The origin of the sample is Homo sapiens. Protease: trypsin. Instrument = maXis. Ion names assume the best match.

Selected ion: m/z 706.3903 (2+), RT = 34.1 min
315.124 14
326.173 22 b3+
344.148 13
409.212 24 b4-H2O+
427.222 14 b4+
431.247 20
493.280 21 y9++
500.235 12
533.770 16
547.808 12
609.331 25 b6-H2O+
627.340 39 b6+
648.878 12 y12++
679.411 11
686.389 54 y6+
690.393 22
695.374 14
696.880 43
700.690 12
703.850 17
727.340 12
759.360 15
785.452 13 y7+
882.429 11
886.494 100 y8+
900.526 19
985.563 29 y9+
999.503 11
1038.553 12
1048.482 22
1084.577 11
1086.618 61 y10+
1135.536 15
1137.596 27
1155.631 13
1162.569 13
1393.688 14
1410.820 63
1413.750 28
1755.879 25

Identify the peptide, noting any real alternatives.
DPITVTVPVEVSR (0.99)

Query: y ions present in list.
y6, y7, y8, y9, y10 and y12.

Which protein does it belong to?
Clusterin (CLU, P10909), residues 413 to 425.